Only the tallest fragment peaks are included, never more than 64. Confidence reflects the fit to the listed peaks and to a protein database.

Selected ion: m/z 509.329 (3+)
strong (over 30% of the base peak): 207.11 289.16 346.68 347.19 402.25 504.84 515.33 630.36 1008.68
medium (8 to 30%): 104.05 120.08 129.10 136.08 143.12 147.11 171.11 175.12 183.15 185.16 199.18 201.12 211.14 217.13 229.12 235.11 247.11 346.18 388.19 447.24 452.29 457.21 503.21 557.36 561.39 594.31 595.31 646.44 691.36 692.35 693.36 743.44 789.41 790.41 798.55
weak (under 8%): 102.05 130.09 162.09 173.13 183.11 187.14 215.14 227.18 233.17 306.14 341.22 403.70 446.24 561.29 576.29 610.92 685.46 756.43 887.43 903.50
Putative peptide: SFAVLPILKPSLLK, probability 0.99
Calculated mass: 1524.9643 Da; Share of listed intensity explained: 33%; Bond coverage: 9 of 13; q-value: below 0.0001; Species: Bacteroides intestinalis; Measured neutral mass: 1524.965 Da; Stretches of unproven order: S1-F2, P6-I7, P10-S11
Fragment matches:
immonium F 120.08
y1-H2O 129.10
y1-NH3 130.09
y1 147.11
y3++ 187.14
a2 207.11
b2 235.11
b3 306.14
y9++ 504.84
y5 557.36
y10++ 561.39
y11++ 610.92
y12++ 646.44
y6 685.46
y7 798.55
y9 1008.68

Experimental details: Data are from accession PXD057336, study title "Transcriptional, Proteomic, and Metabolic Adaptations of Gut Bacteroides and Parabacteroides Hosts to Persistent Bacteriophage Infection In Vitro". Proteolysis: trypsin. Which instrument and fragmentation? Orbitrap Exploris 480 and HCD.